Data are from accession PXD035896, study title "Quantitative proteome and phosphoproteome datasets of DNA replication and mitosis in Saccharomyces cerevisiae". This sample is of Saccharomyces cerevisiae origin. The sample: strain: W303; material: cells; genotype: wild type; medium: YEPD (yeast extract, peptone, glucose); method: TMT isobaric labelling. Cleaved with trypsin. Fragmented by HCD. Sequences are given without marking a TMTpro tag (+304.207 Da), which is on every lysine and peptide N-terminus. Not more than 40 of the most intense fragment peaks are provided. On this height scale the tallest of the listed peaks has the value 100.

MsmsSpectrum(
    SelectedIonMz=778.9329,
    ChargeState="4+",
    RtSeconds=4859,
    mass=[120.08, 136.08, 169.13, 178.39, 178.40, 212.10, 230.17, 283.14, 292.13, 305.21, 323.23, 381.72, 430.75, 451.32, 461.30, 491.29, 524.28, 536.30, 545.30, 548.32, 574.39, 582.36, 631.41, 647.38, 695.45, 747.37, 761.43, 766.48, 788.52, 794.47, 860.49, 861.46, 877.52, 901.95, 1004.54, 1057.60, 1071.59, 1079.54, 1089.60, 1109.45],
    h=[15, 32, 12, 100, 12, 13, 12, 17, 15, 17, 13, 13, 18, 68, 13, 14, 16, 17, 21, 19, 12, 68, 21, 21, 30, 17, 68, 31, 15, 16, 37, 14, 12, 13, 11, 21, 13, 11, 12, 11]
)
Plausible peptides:
1. WGVNVQTLSGSPANLQVYQAIMK [99%]
PTMs: only the fixed ones; Precursor error: -0.4 ppm; Cleavages seen: 11 of 22; Source protein: Serine hydroxymethyltransferase, cytosolic (SHM2, P37291); Position in protein: 102-124; Taxon: Saccharomyces cerevisiae; Order not shown by the fragments: Q6-T7, L8-V17, Y18-Q19
Explained peaks: 136.08 -> immonium Y | 283.14 -> PAN internal | 292.13 -> YQ internal | 305.21 -> intact tag | 451.32 -> y1 | 491.29 -> b1 | 524.28 -> PANLQ internal | 548.32 -> b2 | 582.36 -> y2 | 647.38 -> b3 | 695.45 -> y3 | 761.43 -> b4 | 766.48 -> y4 | 860.49 -> b5 | 877.52 -> y5-NH3 | 1057.60 -> y6 | 1071.59 -> b7-H2O | 1089.60 -> b7